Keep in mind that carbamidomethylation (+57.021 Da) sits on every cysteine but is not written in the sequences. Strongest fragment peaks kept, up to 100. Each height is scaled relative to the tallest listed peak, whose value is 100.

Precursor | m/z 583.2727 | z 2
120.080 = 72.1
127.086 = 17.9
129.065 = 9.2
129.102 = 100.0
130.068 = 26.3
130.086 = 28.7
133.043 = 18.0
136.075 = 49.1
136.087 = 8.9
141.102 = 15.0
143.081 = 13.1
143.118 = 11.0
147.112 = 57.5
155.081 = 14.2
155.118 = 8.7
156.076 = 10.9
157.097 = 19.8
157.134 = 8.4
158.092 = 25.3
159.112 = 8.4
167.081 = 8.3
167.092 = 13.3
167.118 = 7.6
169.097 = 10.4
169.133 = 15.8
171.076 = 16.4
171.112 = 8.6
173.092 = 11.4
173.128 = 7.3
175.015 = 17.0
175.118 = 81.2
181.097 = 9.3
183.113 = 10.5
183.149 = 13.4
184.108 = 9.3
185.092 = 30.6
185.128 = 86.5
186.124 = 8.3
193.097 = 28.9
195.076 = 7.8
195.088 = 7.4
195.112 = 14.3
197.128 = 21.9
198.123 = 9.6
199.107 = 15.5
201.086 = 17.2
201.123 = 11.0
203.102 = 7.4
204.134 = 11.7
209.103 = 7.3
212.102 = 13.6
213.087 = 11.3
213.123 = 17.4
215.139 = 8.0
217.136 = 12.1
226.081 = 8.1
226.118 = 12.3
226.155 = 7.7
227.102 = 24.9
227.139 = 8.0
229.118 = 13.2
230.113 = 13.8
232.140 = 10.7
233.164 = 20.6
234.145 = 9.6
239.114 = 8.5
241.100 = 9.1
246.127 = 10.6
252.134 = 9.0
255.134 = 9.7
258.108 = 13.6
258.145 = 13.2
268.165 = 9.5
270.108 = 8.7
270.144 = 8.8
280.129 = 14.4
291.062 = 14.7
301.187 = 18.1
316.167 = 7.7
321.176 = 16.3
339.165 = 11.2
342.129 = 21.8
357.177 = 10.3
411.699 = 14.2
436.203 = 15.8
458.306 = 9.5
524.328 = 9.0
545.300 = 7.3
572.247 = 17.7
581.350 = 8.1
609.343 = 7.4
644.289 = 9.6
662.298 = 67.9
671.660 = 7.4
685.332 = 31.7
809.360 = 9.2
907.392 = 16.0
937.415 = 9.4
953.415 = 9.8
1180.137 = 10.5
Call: (+26)-VSGSFPEDSSK
ID confidence: high, 90%
Monoisotopic mass: 1164.5299 Da
Share of listed intensity explained: 34%
Bonds covered: 8 of 10
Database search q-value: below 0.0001
Species: Homo sapiens
Measured neutral mass: 1164.531 Da
Order not shown by the fragments: V1-S2, P6-E7
Peak labels:
129.102,y(1)-H2O
185.128,a(2)
120.080,imm. F
662.298,y(6)
147.112,y(1)
130.086,y(1)-NH3
342.129,int PED
213.123,b(2)
321.176,y(3)
436.203,y(4)
195.112,b(2)-H2O
339.165,b(4)-H2O
357.177,b(4)
953.415,y(9)
234.145,y(2)
644.289,y(6)-H2O
809.360,y(7)
252.134,b(3)-H2O
270.144,b(3)

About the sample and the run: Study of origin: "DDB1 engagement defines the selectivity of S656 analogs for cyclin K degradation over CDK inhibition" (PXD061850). The analysed material came from Homo sapiens. Sample details: strain: OCI-AML5; material: cells. The peptides come from proteins digested with trypsin. Fragmentation: HCD; instrument: Q Exactive HF.